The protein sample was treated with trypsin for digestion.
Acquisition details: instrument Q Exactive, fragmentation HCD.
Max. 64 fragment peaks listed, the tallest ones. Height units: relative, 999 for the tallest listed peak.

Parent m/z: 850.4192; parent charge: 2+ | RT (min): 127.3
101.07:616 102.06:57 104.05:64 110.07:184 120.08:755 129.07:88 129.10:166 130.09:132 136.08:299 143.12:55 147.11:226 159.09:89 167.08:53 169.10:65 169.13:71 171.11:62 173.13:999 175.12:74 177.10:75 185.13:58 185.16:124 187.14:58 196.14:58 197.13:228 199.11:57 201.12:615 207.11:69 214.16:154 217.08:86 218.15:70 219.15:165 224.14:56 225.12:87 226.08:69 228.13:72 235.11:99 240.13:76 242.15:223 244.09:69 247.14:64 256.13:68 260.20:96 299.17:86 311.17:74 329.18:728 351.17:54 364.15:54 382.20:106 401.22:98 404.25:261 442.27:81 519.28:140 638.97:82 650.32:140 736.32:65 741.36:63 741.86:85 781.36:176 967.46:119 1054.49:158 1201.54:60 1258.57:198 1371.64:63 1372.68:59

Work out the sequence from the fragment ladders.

The precursor ion at m/z 850.4192 carries charge 2+, so its neutral mass is 1698.824 Da.

With water plus a proton (19.018) as the starting point, the y ladder from the C-terminus reads:
y1 147.11: +128.09 = K
y2 260.20: +113.09 = L/I
y4 404.25: +144.05 = a gap, perhaps G + S
y5 519.28: +115.03 = D
y6 650.32: +131.04 = M
y7 781.36: +131.04 = M
y9 967.46: +186.10 = a gap, perhaps S + V
y10 1054.49: +87.03 = S
y11 1201.54: +147.05 = F
y12 1258.57: +57.03 = G
y13 1371.64: +113.07 = L/I
Remainder from the last y ion to MH+: 328.19 = a gap (residues unknown)

b-ion series, N-terminus onward, starting at 1.007 (a proton):
b2 201.12: +200.11 = a gap, perhaps L/I + S, or T + V
b3 329.18: +128.06 = Q
b4 442.27: +113.09 = L/I

These steps get as far as <gap 200.11>QLGFS<gap 186.10>MMD<gap 144.05>LK, leaving the gaps open. Read L as L or I.

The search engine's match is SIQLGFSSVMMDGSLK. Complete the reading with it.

- SI: calculated 200.116, observed 200.11
- SV: calculated 186.100, observed 186.10
- GS: calculated 144.053, observed 144.05
Total: 1698.832 Da calculated, 1698.824 Da from the precursor.

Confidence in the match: almost certain, 99%
Fragment matches: y1+ 147.11; y2+ 260.20; y4+ 404.25; y5+ 519.28; y6+ 650.32; y7+ 781.36; y9+ 967.46; y10+ 1054.49; y11+ 1201.54; y12+ 1258.57; y13+ 1371.64; b2+ 201.12; b3+ 329.18; b4+ 442.27; y1-H2O+ 129.10; y1-NH3+ 130.09; y14-H2O++ 741.36; y14-NH3++ 741.86; b3-H2O+ 311.17; a2+ 173.13; int LG-CO 143.12; int LG 171.11; int FS-CO 207.11; int IQ-CO 214.16; int FS 235.11; int IQ 242.15; int QLG 299.17; Q immonium 101.07; M immonium 104.05; F immonium 120.08